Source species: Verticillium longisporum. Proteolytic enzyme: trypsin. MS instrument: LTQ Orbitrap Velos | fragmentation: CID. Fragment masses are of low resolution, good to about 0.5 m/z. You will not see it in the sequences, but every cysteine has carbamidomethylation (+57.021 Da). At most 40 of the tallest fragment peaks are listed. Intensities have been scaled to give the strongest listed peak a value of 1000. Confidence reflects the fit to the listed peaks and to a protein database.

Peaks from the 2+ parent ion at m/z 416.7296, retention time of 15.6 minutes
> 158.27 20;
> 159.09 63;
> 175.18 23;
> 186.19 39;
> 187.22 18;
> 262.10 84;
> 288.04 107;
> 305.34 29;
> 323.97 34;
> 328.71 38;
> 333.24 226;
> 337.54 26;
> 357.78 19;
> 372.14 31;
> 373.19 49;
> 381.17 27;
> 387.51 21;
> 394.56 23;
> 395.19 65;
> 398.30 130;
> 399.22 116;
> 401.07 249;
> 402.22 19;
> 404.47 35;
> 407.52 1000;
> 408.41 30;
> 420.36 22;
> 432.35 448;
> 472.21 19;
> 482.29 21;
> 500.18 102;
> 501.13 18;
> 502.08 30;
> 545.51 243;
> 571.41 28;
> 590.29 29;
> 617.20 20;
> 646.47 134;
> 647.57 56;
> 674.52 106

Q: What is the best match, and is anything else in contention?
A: TGEIVASR, 99%

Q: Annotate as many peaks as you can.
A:
175.18,y1 +R
262.10,y2 +S
333.24,y3 +A
432.35,y4 +V
545.51,y5 +I
674.52,y6 +E
159.09,b2 +TG
288.04,b3 +E
401.07,b4 +I
500.18,b5 +V
571.41,b6 +A
482.29,b5-H2O
373.19,a4
407.52,prec-H2O^2+
402.22,b4 isotope
501.13,b5 isotope